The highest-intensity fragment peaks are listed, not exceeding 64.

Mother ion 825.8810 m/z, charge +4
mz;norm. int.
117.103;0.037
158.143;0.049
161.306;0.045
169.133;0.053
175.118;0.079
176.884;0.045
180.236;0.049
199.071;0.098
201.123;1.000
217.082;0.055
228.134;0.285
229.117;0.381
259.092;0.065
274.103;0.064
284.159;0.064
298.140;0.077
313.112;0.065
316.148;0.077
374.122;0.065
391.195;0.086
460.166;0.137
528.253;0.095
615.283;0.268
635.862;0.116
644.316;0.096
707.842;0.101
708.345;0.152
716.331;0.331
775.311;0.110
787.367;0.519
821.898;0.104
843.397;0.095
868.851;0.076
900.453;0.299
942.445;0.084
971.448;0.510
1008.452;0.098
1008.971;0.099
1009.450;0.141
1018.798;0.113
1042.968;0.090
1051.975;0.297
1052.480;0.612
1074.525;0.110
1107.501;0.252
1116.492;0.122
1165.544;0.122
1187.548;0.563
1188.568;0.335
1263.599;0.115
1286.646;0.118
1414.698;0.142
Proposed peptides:
1. DISEGGESPVVQSDEEEVQVDTALATSHTDR [99%]
Calculated monoisotopic mass: 3299.4913 Da
From protein: Dysbindin (DTNBP1, Q96EV8)
Fragment matches: 201.123 a2 | 1052.480 b11-H2O | 1187.548 y11 | 787.367 y7 | 971.448 b10 | 229.117 b2 | 716.331 y6 | 900.453 y8 | 1051.975 y19++ | 228.134 internal VQ | 615.283 y5 | 1107.501 y20-NH3++ | 708.345 y13++ iso1 | 1414.698 y13 | 460.166 internal QSDE | 1165.544 y21++ | 1286.646 y12 | 1263.599 y23++ | 775.311 b8 | 821.898 y15++ | 707.842 y13++ | 1008.452 y18++ | 199.071 internal SE-H2O | 528.253 y4 | 1042.968 y19-H2O++ | 391.195 y3 | 942.445 y17-NH3++ | 175.118 y1 | 298.140 b3-H2O | 316.148 b3 | 259.092 internal EE | 284.159 internal SPV | 274.103 internal SEG | 217.082 internal SE

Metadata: Species: Homo sapiens. The protease used was trypsin. MS/MS fragmentation: HCD.